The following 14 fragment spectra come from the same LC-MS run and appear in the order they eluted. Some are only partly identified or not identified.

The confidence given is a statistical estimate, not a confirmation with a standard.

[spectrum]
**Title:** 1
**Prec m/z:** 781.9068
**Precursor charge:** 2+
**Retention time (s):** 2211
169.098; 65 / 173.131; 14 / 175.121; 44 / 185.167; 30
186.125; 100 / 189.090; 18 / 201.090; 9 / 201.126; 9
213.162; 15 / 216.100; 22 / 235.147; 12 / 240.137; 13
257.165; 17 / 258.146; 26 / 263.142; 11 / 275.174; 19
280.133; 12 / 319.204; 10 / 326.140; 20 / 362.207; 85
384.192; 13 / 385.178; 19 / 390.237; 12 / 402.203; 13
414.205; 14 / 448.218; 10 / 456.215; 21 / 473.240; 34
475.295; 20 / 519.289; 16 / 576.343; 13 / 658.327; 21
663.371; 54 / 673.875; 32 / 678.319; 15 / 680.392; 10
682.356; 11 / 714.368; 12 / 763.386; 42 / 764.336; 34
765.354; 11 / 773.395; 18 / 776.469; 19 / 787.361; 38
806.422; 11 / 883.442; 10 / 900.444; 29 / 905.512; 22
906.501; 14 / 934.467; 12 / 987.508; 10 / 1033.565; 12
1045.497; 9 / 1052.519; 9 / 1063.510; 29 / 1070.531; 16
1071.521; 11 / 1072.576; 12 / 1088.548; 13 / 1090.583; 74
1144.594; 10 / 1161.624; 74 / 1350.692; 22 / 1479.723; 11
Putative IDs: {"SEK[+57.0215]AGQEISTISQK": 0.70}
Precursor neutral mass: 1561.799 Da
Ions assigned:
| m/z | ion |
|---|---|
| 362.207 | y3 |
| 1161.624 | y11 |
| 1090.583 | y10 |
| 663.371 | y6 |
| 787.361 | b7 |
| 473.240 | b4 |
| 673.875 | y12(2+) |
| 900.444 | b8 |
| 258.146 | y2-NH3 |
| 216.100 | int SQ |
| 905.512 | y8 |
| 658.327 | b6 |
| 456.215 | b4-NH3 |
| 475.295 | y4 |
| 275.174 | y2 |
| 776.469 | y7 |
| 385.178 | b3-NH3 |
| 773.395 | prec-NH3(2+) |
| 189.090 | a2 |
| 257.165 | y2-H2O |
| 1070.531 | b10-H2O |
| 173.131 | int IS-CO |
| 384.192 | b3-H2O |
| 1088.548 | b10 |
| 576.343 | y5 |
| 402.203 | b3 |
| 1033.565 | y9 |
| 1072.576 | y10-H2O |
| 1071.521 | b10-NH3 |
| 1144.594 | y11-NH3 |
| 201.126 | int IS |

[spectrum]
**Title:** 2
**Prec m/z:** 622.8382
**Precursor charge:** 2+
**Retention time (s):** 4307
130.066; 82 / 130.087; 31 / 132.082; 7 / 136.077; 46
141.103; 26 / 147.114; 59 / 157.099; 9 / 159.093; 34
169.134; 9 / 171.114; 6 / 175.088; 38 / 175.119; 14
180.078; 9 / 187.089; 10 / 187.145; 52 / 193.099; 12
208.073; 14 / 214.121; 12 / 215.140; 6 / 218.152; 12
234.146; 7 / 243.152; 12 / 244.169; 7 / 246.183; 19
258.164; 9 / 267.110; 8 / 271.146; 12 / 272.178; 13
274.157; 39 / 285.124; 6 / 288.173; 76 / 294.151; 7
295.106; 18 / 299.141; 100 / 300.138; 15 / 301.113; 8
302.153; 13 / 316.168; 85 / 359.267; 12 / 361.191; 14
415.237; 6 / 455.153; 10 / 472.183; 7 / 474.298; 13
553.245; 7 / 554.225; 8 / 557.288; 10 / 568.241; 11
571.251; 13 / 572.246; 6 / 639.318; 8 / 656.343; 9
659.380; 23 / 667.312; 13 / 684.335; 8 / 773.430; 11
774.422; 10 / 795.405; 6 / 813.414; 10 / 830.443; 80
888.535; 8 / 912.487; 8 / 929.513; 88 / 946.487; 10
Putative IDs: {"LW[+15.9949]VGNGQDIVK": 0.75}
Precursor neutral mass: 1243.662 Da
Ions assigned:
| m/z | ion |
|---|---|
| 929.513 | y9 |
| 316.168 | b2 |
| 830.443 | y8 |
| 288.173 | a2 |
| 147.114 | y1 |
| 274.157 | int W[+15.9949]V-CO |
| 159.093 | immonium W |
| 130.087 | y1-NH3 |
| 659.380 | y6 |
| 246.183 | y2 |
| 302.153 | int W[+15.9949]V |
| 474.298 | y4 |
| 359.267 | y3 |
| 813.414 | y8-NH3 |
| 557.288 | y10-H2O(2+) |
| 157.099 | int VG |
| 912.487 | y9-NH3 |
| 415.237 | b3 |

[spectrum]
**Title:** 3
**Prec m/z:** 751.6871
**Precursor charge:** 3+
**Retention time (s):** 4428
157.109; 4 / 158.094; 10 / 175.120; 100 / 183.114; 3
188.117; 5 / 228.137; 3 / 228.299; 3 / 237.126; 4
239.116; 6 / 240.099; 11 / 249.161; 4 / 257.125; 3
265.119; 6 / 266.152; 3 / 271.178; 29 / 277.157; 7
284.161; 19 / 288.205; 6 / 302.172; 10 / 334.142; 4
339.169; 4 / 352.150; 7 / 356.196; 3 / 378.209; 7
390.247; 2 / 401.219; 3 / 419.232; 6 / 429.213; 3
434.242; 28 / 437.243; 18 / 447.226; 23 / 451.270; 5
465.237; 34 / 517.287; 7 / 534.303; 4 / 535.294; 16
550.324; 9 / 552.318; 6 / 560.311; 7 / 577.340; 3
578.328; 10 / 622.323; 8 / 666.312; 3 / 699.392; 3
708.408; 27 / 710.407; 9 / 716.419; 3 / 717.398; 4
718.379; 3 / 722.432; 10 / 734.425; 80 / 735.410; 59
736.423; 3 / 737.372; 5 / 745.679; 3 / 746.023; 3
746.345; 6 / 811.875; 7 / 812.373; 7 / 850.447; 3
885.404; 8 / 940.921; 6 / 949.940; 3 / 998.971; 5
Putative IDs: {"QQVQFYENH[+57.0215]GDIC[+57.0215]ITTSR": 0.30, "QQVQFYENHGD[+57.0215]IC[+57.0215]ITTSR": 0.10}
Precursor neutral mass: 2252.039 Da
Ions assigned (first sequence):
| m/z | ion |
|---|---|
| 175.120 | y1 |
| 447.226 | y4-NH3 |
| 240.099 | b2-NH3 |
| 158.094 | y1-NH3 |
| 885.404 | y14(2+) |
| 560.311 | y5-NH3 |
| 812.373 | y13(2+) 13C |
| 811.875 | y13(2+) |
| 239.116 | b2-H2O |
| 940.921 | y15-NH3(2+) |
| 998.971 | y16(2+) |
| 737.372 | y6 |
| 339.169 | b3-NH3 |
| 157.109 | y1-H2O |
| 666.312 | y16(3+) |
| 850.447 | y7 |
| 257.125 | b2 |
| 577.340 | y5 |
| 746.023 | prec-NH3(3+) |
| 356.196 | b3 |
| 745.679 | prec-H2O(3+) |

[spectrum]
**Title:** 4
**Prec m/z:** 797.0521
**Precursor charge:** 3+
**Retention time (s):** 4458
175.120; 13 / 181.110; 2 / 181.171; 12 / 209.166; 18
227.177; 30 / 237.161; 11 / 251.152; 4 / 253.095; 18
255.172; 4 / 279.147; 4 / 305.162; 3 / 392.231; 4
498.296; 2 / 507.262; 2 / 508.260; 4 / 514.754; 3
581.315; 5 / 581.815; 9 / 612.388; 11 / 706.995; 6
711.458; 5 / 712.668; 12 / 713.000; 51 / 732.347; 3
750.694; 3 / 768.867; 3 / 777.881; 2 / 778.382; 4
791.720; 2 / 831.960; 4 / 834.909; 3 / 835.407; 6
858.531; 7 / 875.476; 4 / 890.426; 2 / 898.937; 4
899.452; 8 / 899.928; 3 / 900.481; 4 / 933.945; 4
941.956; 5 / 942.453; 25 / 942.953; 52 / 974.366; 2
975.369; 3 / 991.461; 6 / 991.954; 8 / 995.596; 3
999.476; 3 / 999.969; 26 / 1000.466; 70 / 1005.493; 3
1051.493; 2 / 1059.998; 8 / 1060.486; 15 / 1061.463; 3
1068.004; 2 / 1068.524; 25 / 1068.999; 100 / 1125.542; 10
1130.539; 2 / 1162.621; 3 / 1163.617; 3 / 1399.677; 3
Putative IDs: {"[+27.9949]-IIHDSQNNYDREQQQGLFR": 0.35}
Precursor neutral mass: 2388.134 Da
Ions assigned:
| m/z | ion |
|---|---|
| 227.177 | a2 |
| 175.120 | y1 |
| 237.161 | b2-H2O |
| 581.315 | y9(2+) |
| 941.956 | y15(2+) |
| 255.172 | b2 |
| 392.231 | b3 |
| 999.476 | y16(2+) |
| 768.867 | y12-NH3(2+) |
| 305.162 | y2-NH3 |
| 1068.004 | y17(2+) |
| 507.262 | b4 |

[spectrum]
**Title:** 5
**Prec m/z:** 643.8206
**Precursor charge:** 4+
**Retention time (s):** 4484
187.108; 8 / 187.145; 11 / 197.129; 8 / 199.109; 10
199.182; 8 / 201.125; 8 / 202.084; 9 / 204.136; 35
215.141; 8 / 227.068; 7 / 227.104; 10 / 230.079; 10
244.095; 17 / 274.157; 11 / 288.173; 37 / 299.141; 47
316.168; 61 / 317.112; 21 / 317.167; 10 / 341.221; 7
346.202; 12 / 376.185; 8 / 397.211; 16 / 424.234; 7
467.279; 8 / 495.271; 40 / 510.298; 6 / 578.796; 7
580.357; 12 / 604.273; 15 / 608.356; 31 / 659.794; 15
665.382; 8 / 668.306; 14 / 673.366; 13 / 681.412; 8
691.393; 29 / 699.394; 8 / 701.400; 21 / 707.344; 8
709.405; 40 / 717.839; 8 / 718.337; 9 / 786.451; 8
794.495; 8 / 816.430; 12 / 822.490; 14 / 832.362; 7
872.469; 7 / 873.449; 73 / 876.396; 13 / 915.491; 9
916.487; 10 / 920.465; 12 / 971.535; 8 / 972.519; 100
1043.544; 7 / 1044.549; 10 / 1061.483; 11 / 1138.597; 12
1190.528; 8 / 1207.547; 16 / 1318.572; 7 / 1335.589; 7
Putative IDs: {"RD[-18.0106]GLALTLSNDVQGDDGRPAYGDGK": 0.85}
PTMs: dehydration on D2
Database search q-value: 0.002
Precursor neutral mass: 2571.253 Da
Ions assigned:
| m/z | ion |
|---|---|
| 709.405 | b7 |
| 495.271 | b5 |
| 204.136 | y2 |
| 608.356 | b6 |
| 691.393 | b7-H2O |
| 317.112 | int SND |
| 1207.547 | y12 |
| 604.273 | y12(2+) |
| 659.794 | y13-NH3(2+) |
| 668.306 | y13(2+) |
| 822.490 | b8 |
| 1138.597 | b11 |
| 346.202 | b7-H2O(2+) |
| 920.465 | y9 |
| 230.079 | int GDG |
| 718.337 | y14(2+) 13C |
| 794.495 | a8 |
| 707.344 | y7 |
| 681.412 | a7 |
| 187.108 | y2-NH3 |
| 1190.528 | y12-NH3 |
| 717.839 | y14(2+) |
| 376.185 | y4 |
| 467.279 | a5 |
| 1335.589 | y13 |
| 424.234 | b4 |
| 1318.572 | y13-NH3 |

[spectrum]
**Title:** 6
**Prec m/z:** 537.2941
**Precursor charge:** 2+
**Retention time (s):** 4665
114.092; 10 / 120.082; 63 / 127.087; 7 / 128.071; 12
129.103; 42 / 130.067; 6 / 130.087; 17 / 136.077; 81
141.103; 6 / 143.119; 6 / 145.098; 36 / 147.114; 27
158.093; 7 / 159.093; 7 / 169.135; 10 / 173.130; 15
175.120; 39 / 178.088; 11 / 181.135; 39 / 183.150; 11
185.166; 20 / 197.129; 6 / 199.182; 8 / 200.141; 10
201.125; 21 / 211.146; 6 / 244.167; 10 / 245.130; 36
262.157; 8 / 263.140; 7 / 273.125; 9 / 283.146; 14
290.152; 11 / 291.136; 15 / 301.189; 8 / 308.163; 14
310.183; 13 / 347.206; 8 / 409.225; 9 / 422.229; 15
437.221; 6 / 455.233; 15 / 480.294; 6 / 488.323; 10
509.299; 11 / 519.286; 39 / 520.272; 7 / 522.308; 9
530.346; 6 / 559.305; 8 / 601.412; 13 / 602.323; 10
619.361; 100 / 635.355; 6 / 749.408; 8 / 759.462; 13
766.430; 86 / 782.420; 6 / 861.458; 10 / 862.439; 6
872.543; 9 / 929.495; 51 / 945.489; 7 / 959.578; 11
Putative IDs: unidentified
Precursor neutral mass: 1072.574 Da

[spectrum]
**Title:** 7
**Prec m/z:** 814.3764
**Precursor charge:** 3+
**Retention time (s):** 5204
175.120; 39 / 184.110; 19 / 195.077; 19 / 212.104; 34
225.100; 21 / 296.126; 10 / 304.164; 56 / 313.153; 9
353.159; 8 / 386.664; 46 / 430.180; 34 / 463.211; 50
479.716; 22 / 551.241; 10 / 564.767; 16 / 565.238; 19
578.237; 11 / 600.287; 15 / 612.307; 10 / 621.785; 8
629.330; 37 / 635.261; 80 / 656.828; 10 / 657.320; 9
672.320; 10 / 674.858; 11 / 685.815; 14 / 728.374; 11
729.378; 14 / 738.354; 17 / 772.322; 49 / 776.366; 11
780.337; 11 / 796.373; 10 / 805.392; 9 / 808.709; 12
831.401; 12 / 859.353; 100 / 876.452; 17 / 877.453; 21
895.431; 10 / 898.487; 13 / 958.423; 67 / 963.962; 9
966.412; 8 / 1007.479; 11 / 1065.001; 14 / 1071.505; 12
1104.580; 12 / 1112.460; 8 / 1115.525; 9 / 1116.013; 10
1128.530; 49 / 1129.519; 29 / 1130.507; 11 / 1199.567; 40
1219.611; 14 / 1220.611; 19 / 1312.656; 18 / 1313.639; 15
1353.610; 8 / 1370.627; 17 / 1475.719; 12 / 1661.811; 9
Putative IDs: {"NPTN[+0.9840]SHQWYLAGIVSHGDGC[+57.0215]AR": 0.98}
PTMs: deamidation on N4 and carbamidomethylation on C20
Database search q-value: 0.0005
Precursor neutral mass: 2440.107 Da
Ions assigned:
| m/z | ion |
|---|---|
| 859.353 | y8 |
| 635.261 | y6 |
| 958.423 | y9 |
| 463.211 | y4 |
| 772.322 | y7 |
| 1128.530 | y11 |
| 386.664 | y7(2+) |
| 1199.567 | y12 |
| 175.120 | y1 |
| 212.104 | b2 |
| 430.180 | y8(2+) |
| 479.716 | y9(2+) |
| 225.100 | int SH |
| 195.077 | b2-NH3 |
| 565.238 | b9(2+) |
| 184.110 | a2 |
| 1312.656 | y13 |
| 1370.627 | b12 |
| 564.767 | y11(2+) |
| 600.287 | y12(2+) |
| 685.815 | b12(2+) |
| 1065.001 | y19(2+) |
| 831.401 | y15(2+) |
| 1071.505 | y10 |
| 808.709 | prec-NH3(3+) |
| 1475.719 | y14 |
| 776.366 | y21(3+) |
| 780.337 | b7 |
| 1007.479 | y18(2+) |
| 578.237 | y5 |
| 656.828 | y13(2+) |
| 296.126 | b3-NH3 |
| 895.431 | y16(2+) |
| 1115.525 | y20(2+) |
| 963.962 | y17(2+) |
| 313.153 | b3 |
| 1661.811 | y15 |
| 966.412 | b8 |
| 1112.460 | b9-NH3 |
| 353.159 | int SHQ |
| 621.785 | b10(2+) |

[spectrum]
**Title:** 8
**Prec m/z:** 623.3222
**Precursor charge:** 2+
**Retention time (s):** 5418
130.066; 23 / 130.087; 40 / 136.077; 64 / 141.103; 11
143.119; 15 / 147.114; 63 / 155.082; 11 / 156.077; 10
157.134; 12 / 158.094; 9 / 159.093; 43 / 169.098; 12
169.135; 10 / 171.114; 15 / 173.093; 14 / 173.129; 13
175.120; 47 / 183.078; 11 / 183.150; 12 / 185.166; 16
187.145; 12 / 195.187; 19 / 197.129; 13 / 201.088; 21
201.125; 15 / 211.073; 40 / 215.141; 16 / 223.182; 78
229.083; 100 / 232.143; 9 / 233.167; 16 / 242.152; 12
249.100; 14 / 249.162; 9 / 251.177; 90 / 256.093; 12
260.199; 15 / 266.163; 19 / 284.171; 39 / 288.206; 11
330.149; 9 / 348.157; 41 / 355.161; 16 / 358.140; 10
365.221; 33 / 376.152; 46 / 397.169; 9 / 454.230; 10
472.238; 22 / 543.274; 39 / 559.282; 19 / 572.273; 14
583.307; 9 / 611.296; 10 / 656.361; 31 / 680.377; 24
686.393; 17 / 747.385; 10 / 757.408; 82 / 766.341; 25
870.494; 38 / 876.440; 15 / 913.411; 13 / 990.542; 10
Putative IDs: {"[+42.0106]-EGFITIAGMHK": 0.80}
Precursor neutral mass: 1244.630 Da
Ions assigned:
| m/z | ion |
|---|---|
| 229.083 | b2 |
| 757.408 | y7 |
| 147.114 | y1 |
| 376.152 | b3 |
| 348.157 | a3 |
| 130.087 | y1-NH3 |
| 211.073 | b2-H2O |
| 543.274 | y5 |
| 284.171 | y2 |
| 870.494 | y8 |
| 656.361 | y6 |
| 472.238 | y4 |
| 201.088 | a2 |
| 266.163 | y2-H2O |
| 215.141 | int IT |
| 572.273 | b5-H2O |
| 197.129 | int IT-H2O |
| 187.145 | int IT-CO |
| 242.152 | int IAG |
| 358.140 | b3-H2O |
| 397.169 | int AGMH |

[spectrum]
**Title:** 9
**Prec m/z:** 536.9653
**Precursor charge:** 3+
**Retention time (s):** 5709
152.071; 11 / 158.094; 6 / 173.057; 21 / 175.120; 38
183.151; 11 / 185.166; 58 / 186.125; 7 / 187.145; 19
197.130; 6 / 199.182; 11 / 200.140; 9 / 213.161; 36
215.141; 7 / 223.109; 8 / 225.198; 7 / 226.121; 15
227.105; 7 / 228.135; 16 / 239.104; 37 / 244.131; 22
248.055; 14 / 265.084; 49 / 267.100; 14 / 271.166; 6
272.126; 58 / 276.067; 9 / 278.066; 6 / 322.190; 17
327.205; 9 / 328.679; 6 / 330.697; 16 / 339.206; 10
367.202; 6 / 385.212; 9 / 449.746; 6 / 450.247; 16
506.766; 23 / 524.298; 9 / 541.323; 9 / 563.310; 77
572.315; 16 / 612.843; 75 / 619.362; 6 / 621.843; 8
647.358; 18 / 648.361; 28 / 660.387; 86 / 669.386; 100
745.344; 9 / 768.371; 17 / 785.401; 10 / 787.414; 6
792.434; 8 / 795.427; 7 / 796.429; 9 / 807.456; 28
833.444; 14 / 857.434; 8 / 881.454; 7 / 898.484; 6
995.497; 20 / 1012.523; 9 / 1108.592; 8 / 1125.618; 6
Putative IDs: {"DGVLVINIEDD[-18.0106]RIR": 0.85}
PTMs: dehydration on D11
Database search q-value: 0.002
Precursor neutral mass: 1607.874 Da
Ions assigned:
| m/z | ion |
|---|---|
| 669.386 | y11(2+) |
| 660.387 | y11-H2O(2+) |
| 563.310 | y9(2+) |
| 612.843 | y10(2+) |
| 272.126 | b3 |
| 185.166 | int VL-CO |
| 175.120 | y1 |
| 213.161 | int VL |
| 506.766 | y8(2+) |
| 244.131 | a3 |
| 173.057 | b2 |
| 995.497 | y8-NH3 |
| 768.371 | y6-NH3 |
| 228.135 | int IN |
| 785.401 | y6 |
| 541.323 | y4 |
| 385.212 | b4 |
| 1012.523 | y8 |
| 524.298 | y4-NH3 |
| 200.140 | int IN-CO |
| 327.205 | int VIN |
| 1108.592 | y9-NH3 |
| 881.454 | y7-NH3 |
| 328.679 | y5(2+) |
| 367.202 | b4-H2O |
| 158.094 | y1-NH3 |
| 271.166 | y4(2+) |
| 898.484 | y7 |
| 1125.618 | y9 |
| 449.746 | y7(2+) |

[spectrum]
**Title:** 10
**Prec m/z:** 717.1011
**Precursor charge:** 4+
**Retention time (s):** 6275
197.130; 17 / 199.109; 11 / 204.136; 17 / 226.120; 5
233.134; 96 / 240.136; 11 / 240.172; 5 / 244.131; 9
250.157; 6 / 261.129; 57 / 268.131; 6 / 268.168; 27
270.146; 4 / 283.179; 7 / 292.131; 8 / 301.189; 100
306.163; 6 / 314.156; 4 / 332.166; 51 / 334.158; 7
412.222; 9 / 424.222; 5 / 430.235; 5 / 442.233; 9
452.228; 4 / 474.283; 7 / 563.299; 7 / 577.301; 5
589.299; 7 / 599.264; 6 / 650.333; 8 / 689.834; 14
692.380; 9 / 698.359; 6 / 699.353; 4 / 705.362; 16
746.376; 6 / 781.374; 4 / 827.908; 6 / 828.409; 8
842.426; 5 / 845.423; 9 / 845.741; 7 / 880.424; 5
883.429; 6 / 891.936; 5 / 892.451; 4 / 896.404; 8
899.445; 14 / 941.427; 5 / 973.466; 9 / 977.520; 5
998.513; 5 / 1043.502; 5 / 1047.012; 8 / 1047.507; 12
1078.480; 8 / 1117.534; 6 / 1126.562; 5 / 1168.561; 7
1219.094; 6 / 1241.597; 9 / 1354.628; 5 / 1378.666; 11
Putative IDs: {"M[+15.9949]IAPTSK[+27.9949]FYQYIHDQVGHGAFEPGK": 0.80, "M[+15.9949]IAPTS[+27.9949]KFYQYIHDQVGHGAFEPGK": 0.05}
Precursor neutral mass: 2864.375 Da
Ions assigned (first sequence):
| m/z | ion |
|---|---|
| 301.189 | y3 |
| 233.134 | a2 |
| 261.129 | b2 |
| 332.166 | b3 |
| 268.168 | b3-CH4SO |
| 197.130 | b2-CH4SO |
| 204.136 | y2 |
| 705.362 | y7 |
| 899.445 | y9 |
| 689.834 | y13(2+) |
| 1047.507 | y18(2+) 13C |
| 1378.666 | y13 |
| 199.109 | int PT |
| 442.233 | int PTSK[+27.9949] |
| 845.423 | y22(3+) |
| 412.222 | y4-H2O |
| 973.466 | y17(2+) |
| 1241.597 | y12 |
| 244.131 | int SK[+27.9949] |
| 292.131 | int YQ |
| 828.409 | y15(2+) 13C |
| 1047.012 | y18(2+) |
| 1168.561 | y20(2+) |
| 589.299 | int PTSK[+27.9949]F |
| 283.179 | y3-H2O |
| 883.429 | y16-NH3(2+) |
| 1219.094 | y21(2+) |
| 827.908 | y15(2+) |
| 746.376 | y14(2+) |
| 577.301 | y5 |
| 226.120 | int SK[+27.9949]-H2O |
| 842.426 | y8 |
| 1126.562 | y11 |
| 998.513 | y10 |
| 891.936 | y16(2+) |
| 430.235 | y4 |
| 270.146 | int APT |
| 452.228 | b8-NH3(2+) |
| 314.156 | b3-H2O |

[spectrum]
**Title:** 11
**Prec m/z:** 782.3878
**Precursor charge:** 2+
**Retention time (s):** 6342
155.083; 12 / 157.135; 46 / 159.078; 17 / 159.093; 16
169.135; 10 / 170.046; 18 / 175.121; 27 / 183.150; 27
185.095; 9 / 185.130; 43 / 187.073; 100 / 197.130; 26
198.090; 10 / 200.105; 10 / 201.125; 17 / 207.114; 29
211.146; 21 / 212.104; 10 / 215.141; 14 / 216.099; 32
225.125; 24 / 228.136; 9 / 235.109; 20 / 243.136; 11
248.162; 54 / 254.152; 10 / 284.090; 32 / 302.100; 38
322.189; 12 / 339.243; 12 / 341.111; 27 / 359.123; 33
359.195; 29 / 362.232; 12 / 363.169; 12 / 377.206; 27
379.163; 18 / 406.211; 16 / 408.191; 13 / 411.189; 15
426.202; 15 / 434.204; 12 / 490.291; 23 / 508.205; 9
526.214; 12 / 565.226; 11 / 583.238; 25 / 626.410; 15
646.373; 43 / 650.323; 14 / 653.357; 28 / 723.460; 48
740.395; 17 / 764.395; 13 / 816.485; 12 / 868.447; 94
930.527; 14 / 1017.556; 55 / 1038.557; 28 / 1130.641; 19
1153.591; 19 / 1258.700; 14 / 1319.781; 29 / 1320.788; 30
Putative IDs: {"[-18.0106]-ELGEDGISQYLETK": 0.70}
Precursor neutral mass: 1562.761 Da
Ions assigned:
| m/z | ion |
|---|---|
| 868.447 | y7 |
| 248.162 | y2 |
| 302.100 | int GED |
| 359.123 | int GEDG |
| 284.090 | int GED-H2O |
| 359.195 | y3-H2O |
| 207.114 | b2-H2O |
| 653.357 | y5 |
| 1038.557 | y9 |
| 377.206 | y3 |
| 197.130 | a2 |
| 583.238 | b6 |
| 225.125 | b2 |
| 490.291 | y4 |
| 1153.591 | y10 |
| 379.163 | int SQY |
| 411.189 | b4 |
| 764.395 | y6-NH3 |
| 526.214 | b5 |
| 565.226 | b6-H2O |
| 254.152 | a3 |
| 508.205 | b5-H2O |

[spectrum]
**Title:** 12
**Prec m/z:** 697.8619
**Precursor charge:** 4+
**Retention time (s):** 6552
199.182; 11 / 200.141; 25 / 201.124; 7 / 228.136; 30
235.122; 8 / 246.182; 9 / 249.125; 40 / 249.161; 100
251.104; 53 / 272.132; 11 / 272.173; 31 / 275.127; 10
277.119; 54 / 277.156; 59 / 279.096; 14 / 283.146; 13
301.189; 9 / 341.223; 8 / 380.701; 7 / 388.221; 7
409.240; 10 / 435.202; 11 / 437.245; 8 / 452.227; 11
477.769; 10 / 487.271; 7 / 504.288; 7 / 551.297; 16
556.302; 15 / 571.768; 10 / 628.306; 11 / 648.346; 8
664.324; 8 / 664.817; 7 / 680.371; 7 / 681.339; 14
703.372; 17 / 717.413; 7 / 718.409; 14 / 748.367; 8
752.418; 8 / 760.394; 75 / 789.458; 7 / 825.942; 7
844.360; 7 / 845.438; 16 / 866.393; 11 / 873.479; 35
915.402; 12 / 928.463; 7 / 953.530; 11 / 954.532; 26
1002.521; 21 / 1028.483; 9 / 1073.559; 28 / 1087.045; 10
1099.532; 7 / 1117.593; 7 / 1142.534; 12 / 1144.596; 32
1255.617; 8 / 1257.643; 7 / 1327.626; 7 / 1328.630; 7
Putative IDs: {"YLINISNNRN[+0.9840]QEAIAAEIGFFHPR": 0.30, "YLINISNN[+0.9840]RNQEAIAAEIGFFHPR": 0.25, "YLINISN[+0.9840]NRNQEAIAAEIGFFHPR": 0.20, "YLINISNNRNQ[+0.9840]EAIAAEIGFFHPR": 0.05}
Precursor neutral mass: 2787.418 Da
Ions assigned (first sequence):
| m/z | ion |
|---|---|
| 249.161 | a2 |
| 760.394 | y6 |
| 277.156 | b2 |
| 873.479 | y7 |
| 1144.596 | y10 |
| 272.173 | y2 |
| 228.136 | int IN |
| 1073.559 | y9 |
| 200.141 | int IN-CO |
| 1002.521 | y8 |
| 703.372 | y5 |
| 556.302 | y4 |
| 437.245 | y7(2+) |
| 341.223 | int LIN |
| 235.122 | int HP |
| 201.124 | int IS |
| 504.288 | b4 |
| 380.701 | y6(2+) |

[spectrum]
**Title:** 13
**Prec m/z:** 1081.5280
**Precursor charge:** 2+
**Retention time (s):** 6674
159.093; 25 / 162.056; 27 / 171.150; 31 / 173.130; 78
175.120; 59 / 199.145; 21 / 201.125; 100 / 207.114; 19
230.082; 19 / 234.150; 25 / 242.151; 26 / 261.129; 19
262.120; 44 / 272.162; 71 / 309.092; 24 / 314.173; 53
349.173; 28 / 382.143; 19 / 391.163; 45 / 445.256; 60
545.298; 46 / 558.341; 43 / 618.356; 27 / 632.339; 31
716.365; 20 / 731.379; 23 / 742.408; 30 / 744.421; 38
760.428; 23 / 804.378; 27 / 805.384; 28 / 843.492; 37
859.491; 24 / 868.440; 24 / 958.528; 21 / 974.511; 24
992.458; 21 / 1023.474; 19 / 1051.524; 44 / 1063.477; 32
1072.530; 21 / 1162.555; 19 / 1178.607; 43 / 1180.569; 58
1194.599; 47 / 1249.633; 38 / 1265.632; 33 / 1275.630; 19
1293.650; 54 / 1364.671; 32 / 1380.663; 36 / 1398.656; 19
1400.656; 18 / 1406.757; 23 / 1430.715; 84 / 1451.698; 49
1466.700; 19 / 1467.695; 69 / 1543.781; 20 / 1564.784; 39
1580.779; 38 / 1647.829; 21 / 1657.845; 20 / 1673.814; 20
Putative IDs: no reliable match
Precursor neutral mass: 2161.041 Da

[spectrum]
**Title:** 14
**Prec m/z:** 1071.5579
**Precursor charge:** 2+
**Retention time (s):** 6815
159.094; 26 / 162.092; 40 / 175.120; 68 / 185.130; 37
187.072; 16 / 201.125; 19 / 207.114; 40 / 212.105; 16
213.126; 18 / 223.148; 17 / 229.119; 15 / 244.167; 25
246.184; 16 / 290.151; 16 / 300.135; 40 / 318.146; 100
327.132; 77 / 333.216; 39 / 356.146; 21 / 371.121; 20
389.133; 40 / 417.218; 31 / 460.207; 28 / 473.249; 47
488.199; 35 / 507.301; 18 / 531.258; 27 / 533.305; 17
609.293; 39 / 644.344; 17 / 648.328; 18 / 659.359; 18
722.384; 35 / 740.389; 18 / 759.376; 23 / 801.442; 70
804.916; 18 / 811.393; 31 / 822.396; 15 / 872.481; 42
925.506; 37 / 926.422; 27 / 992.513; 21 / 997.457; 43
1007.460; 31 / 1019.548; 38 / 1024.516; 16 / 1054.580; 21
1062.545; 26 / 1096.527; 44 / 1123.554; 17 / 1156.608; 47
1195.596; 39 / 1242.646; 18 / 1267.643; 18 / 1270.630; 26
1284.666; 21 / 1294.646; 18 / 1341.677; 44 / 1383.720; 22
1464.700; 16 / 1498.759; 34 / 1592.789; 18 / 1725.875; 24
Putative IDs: {"[+42.0106]-FQVNLDVQHFAPEEISVK": 0.80}
Precursor neutral mass: 2141.101 Da
Ions assigned:
| m/z | ion |
|---|---|
| 318.146 | b2 |
| 801.442 | y7 |
| 1156.608 | y10 |
| 1341.677 | b11 |
| 872.481 | y8 |
| 300.135 | b2-H2O |
| 162.092 | a1 |
| 333.216 | y3 |
| 1019.548 | y9 |
| 1498.759 | y13 |
| 417.218 | b3 |
| 531.258 | b4 |
| 1062.545 | prec-H2O(2+) |
| 1270.630 | b10 |
| 1725.875 | y15 |
| 759.376 | b6 |
| 1383.720 | y12 |
| 356.146 | int PEE |
| 1284.666 | y11 |
| 201.125 | int IS |
| 1267.643 | y11-NH3 |
| 1123.554 | b9 |
| 644.344 | b5 |
| 290.151 | a2 |
| 246.184 | y2 |
| 229.119 | int LD |

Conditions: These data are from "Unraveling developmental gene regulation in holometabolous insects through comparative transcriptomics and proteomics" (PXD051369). The origin of the sample is Bombyx mori. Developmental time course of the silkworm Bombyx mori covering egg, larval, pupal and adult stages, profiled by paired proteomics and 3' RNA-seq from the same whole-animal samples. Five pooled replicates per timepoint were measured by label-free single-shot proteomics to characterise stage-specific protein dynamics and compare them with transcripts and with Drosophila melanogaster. Conditions of this sample: material: whole animal; time: egg, freshly laid (white); stage: egg. Proteolytic enzyme: trypsin. The instrument in this experiment was Orbitrap Exploris 480; ions were fragmented by HCD.